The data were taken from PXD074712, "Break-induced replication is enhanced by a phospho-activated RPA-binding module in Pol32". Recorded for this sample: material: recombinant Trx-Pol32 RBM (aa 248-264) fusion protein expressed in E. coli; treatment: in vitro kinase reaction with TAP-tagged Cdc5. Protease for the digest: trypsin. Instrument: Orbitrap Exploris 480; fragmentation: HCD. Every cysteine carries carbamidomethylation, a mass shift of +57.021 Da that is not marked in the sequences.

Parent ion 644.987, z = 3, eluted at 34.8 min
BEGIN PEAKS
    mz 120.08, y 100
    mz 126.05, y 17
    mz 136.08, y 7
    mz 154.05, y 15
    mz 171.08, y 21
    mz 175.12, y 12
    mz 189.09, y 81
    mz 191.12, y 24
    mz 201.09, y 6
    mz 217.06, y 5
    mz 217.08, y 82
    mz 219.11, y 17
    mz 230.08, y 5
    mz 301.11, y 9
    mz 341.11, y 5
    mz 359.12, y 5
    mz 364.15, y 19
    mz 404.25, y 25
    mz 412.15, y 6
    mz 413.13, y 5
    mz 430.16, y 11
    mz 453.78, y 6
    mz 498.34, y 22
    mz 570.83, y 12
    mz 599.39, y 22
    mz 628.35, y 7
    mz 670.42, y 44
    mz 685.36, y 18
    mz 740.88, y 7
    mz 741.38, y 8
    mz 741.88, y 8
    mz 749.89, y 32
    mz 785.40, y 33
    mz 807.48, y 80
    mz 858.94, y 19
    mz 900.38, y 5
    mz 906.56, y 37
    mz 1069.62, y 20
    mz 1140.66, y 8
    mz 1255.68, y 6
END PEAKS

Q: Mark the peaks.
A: y1 +R = 175.12, y4 +PLI = 498.34, y5 +T = 599.39, y6 +A = 670.42, y7 +H = 807.48, y7^2 = 404.25, y8 +V = 906.56, y8^2 = 453.78, y9 +Y = 1069.62, y10 +A = 1140.66, y10^2 = 570.83, y11 +D = 1255.68, y11^2 = 628.35, y12^2 +N = 685.36, y13^2 +E = 749.89, y14^2 +A = 785.40, y15^2 +F = 858.94, b2 +SE = 217.08, b3 +F = 364.15, y13-18^2 = 740.88, y13-17^2 = 741.38, a2 = 189.09, int(FA-28) = 191.12, int(AE) = 201.09, int(FA) = 219.11, int(ND) = 230.08, int(NDA) = 301.11, int(END-18) = 341.11, int(END) = 359.12, int(AEND) = 430.16, F immonium = 120.08, Y immonium = 136.08, y13-17^2 M+1 = 741.88

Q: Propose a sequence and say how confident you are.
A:
1) SEFAENDAYVHATPLIR, near certain

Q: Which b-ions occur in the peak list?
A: b2 and b3.

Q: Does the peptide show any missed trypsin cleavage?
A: None.